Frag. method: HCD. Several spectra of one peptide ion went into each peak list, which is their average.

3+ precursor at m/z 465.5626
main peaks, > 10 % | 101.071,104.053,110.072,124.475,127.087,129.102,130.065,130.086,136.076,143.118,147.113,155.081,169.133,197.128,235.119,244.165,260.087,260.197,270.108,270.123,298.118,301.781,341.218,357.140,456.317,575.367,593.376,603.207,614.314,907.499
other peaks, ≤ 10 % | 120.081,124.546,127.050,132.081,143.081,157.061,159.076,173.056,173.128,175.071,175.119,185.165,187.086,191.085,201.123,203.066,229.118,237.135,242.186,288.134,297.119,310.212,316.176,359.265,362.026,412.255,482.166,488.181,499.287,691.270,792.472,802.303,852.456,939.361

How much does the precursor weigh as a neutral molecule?
Applying (m/z − 1.00728) × 3 yields 1393.666 Da.

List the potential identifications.
1) PGDSMDAQHPVLK | 0.99

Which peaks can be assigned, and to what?
110.07 [imm. H] | 456.32 [y4+] | 147.11 [y1+] | 129.10 [y1-H2O+] | 130.09 [y1-NH3+] | 260.20 [y2+] | 197.13 [internal-PV] | 169.13 [internal-PV-CO] | 270.11 [b3+] | 603.21 [b6+] | 155.08 [b2+] | 260.09 [internal-GDS] | 907.50 [y8+] | 104.05 [imm. M] | 235.12 [internal-HP] | 127.09 [a2+] | 593.38 [y5+] | 101.07 [imm. Q] | 357.14 [b4+] | 310.21 [internal-PVL] | 792.47 [y7+] | 939.36 [b9+] | 802.30 [b8+] | 173.06 [internal-GD] | 359.27 [y3+] | 175.07 [internal-DS-CO] | 203.07 [internal-DS] | 242.19 [y2-H2O+] | 488.18 [b5+]

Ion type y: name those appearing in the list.
y1, y2, y3, y4, y5, y7 and y8.

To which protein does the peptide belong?
DNA translocase FtsK (ftsK, P46889), residues 1099 to 1111.

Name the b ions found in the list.
b2, b3, b4, b5, b6, b8 and b9.

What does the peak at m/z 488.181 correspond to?
Identity of m/z 488.181: b5+ - the first 5 residues (PGDSM), charge 1+.